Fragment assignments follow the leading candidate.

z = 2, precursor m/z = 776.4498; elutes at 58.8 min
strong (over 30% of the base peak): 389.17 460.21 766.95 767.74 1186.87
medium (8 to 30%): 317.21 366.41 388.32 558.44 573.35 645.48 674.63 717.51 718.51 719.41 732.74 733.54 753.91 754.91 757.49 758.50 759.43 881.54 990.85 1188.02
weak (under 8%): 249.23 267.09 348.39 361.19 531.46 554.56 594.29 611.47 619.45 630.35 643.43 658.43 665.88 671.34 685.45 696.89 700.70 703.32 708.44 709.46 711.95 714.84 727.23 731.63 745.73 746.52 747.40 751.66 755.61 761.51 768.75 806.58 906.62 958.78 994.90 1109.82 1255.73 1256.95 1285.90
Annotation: y3 +GIK 317.21; y7 806.58; y8^2 +I 460.21; y9 +A 990.85; y11 +PV 1186.87; y12 +V 1285.90; b2 +EH 267.09; b3 +V 366.41; b7 746.52; b2-H2O 249.23; b3-H2O 348.39; a8 881.54; parent-H2O^2 766.95; y11 M+1 1188.02
Shortlist: {"EHVPVAIYLVNGIK": "almost certain"}
Theoretical neutral mass: 1550.8821 Da | Precursor mass error: +1.9 ppm | Explained intensity: 38% | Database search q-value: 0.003 | Protein: RNA-binding protein Hfq (hfq, A0A1E7YTU3) | Location: 21-34 | Taxon: Acidithiobacillus caldus | Residues the ladder does not order: E1-H2, P4-V5, Y8-N11, G12-K14

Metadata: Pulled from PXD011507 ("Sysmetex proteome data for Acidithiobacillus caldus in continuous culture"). organism=Acidithiobacillus caldus. The protease here was trypsin. Instrument: LTQ Orbitrap Elite (fragmentation by CID). Expect fragment mass errors of up to 0.5 m/z.